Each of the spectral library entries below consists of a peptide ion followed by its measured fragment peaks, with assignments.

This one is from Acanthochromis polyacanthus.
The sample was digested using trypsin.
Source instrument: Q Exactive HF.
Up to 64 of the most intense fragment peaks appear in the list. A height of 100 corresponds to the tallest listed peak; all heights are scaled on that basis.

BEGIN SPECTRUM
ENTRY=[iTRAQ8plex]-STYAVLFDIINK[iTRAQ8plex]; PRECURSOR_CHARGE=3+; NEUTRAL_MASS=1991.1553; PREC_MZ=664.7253
m/z          Height       ion
136.076      39.03        imm. Y
139.087      12.23
140.144      6.01
141.092      8.23
141.103      21.04
143.100      28.06
145.110      36.56
147.108      24.46
149.117      21.40
157.097      6.64
158.081      6.57
159.090      5.99
159.104      6.50
160.088      35.35
161.110      21.23
162.094      10.96
163.098      35.15
165.117      11.13
166.102      23.16
175.118      10.68
201.183      87.72
203.184      11.10
205.190      33.90
212.893      8.49
219.193      65.22
221.193      8.25
223.201      41.57
233.165      7.29
305.212      28.71        whole tag
376.193      6.29
376.247      7.05
392.242      11.40        b1
404.278      6.84
418.297      11.59
428.854      6.22
451.315      100.00       y1
493.299      6.36
523.262      7.55
525.245      6.75
550.791      35.66
565.357      43.41        y2
568.802      41.32
610.757      11.63
628.764      25.87
646.726      6.71
656.356      10.36        b3
678.441      22.63        y3
727.387      42.12        b4
826.454      44.64        b5
939.533      12.37        b6
1201.642     9.58         b8
END SPECTRUM
Chance of being right: 99%

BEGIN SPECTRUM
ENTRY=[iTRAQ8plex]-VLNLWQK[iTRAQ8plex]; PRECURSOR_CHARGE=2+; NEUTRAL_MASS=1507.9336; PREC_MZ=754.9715
m/z          Height       ion
101.071      8.49         imm. Q
102.055      9.60
104.053      6.75
110.071      42.99
111.044      11.87
133.086      27.16
136.076      26.14
137.060      3.46
139.087      20.89
141.093      7.40
141.103      19.26
143.100      36.97
145.101      4.40
145.110      25.00
147.107      28.17
149.117      17.29
155.070      12.36
157.097      10.84
158.081      6.90
159.091      7.47         imm. W
159.104      6.80
160.087      14.99
161.111      21.76
162.095      16.52
165.118      12.80
166.102      22.40
175.119      19.94
177.113      6.02
187.090      7.79
188.110      7.21
199.095      6.93
201.183      100.00
203.184      16.51
205.190      32.74
219.194      56.68
221.194      9.22
223.201      15.87
305.210      33.15        whole tag
323.222      5.86
404.279      43.95        b1
418.294      18.16
433.268      3.51
451.315      44.89        y1
470.308      3.04
517.363      11.84        b2
562.346      7.08         y2-NH3
579.370      7.24         y2
582.360      3.13
616.412      7.11
631.407      19.02        b3
632.400      10.52
744.489      15.65        b4
747.442      5.80         y3-H2O
765.448      7.58         y3
797.462      7.06
992.571      3.67         y5
1058.614     3.14         b6
1105.657     10.94        y6
1106.682     4.14
1203.615     3.26
1204.731     21.99
1205.710     10.12
1290.700     3.02
1364.777     5.56
END SPECTRUM
Chance of being right: 99%

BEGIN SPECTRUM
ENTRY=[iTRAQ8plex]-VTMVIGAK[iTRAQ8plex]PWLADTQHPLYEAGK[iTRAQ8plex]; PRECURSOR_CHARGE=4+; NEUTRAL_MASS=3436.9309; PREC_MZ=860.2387
m/z          Height       ion
101.071      7.64         imm. Q
110.072      100.00       imm. H
136.076      10.27        imm. Y
139.087      20.26
141.093      6.73
141.102      17.51
143.100      34.13
145.110      31.69
147.108      22.34
149.116      20.52
157.097      10.28
160.088      5.39
161.111      17.68
162.094      5.90
165.118      9.83
166.102      5.04
175.119      13.95
183.149      28.79
201.183      93.60
203.184      14.30
205.190      38.47
211.144      21.92
219.194      80.98
221.194      12.61
223.201      30.89
235.119      6.44
284.140      8.46
305.210      28.37        whole tag
323.221      25.49
376.289      5.55         a1
404.279      41.22        b1
418.295      7.02
426.771      9.70
451.316      31.78        y1
466.280      7.51
505.328      7.80         b2
508.338      22.01        y2
522.821      10.95
538.349      30.37
541.313      11.23        y7^2
579.372      28.48        y3
583.287      5.16         internal PWLAD
600.837      7.44         y8-H2O^2
628.343      7.04
636.368      14.10        b3
651.433      32.18
704.943      29.28        b8^2
708.419      17.62        y4
735.438      17.27        b4
782.416      5.24
786.446      5.11         b16^3
848.529      8.08         b5
854.428      7.74
856.218      5.16
856.456      8.41
871.481      21.03        y5
892.454      11.78
921.468      5.10
976.584      7.45         b7
984.565      5.61         y6
1015.537     7.51         y15^2
1045.866     5.62
1081.619     28.58        y7
1110.643     6.81         b15^2
END SPECTRUM
Chance of being right: 99%